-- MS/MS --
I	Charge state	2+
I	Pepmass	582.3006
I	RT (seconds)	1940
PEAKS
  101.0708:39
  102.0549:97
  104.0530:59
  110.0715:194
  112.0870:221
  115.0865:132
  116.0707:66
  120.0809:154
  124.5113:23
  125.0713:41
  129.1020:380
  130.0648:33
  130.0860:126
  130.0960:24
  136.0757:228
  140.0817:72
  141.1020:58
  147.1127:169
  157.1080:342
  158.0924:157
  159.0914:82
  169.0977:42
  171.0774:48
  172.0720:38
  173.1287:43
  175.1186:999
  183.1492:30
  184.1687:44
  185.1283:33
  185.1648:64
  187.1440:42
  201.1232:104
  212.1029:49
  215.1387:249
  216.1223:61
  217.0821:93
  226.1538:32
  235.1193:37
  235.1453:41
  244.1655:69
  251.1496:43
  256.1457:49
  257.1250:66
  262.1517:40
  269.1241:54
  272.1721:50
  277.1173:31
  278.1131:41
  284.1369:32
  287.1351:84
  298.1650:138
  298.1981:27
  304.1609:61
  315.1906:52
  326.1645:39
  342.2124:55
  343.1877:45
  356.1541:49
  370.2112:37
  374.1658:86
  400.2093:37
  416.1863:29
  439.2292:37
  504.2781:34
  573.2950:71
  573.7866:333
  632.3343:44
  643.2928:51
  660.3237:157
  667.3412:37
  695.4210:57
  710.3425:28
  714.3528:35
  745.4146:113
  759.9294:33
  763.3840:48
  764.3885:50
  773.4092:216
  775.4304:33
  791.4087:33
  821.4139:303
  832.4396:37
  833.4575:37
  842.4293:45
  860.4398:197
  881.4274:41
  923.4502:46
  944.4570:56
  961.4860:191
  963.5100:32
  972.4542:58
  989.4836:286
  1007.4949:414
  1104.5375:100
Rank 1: RWGPYLSER, high
Modifications: none | Elemental formula: C53H78N16O14 | Theoretical neutral mass: 1162.5883 Da | Matched intensity: 58% | Backbone bonds with an ion: 8 of 8 | Order not shown by the fragments: none
What each peak is: 102.05 imm(E) | 112.09 imm(R-NH3) | 136.08 imm(Y) | 157.11 y1-H2O | 158.09 y1-NH3 | 159.09 imm(W) | 173.13 internal LS-CO | 175.12 y1 | 201.12 internal LS | 217.08 internal SE | 287.14 y2-NH3 | 304.16 y2 | 315.19 a2 | 326.16 b2-NH3 | 343.19 b2 | 374.17 y3-NH3 | 400.21 b3 | 504.28 y4 | 573.30 p-H2O²⁺ | 573.79 p-NH3²⁺ | 632.33 a5 | 643.29 b5-NH3 | 660.32 b5 | 667.34 y5 | 745.41 a6 | 764.39 y6 | 773.41 b6 | 821.41 y7 | 842.43 b7-H2O | 860.44 b7 | 961.49 a8 | 972.45 b8-NH3 | 989.48 b8 | 1007.49 y8

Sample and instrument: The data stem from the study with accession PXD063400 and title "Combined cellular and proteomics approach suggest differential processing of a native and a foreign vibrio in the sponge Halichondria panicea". Conditions of this sample: organism: Halichondria panicea; material: dissociated sponge cells. Proteolysis was carried out with trypsin. Instrument: Q Exactive Plus (fragmentation by HCD).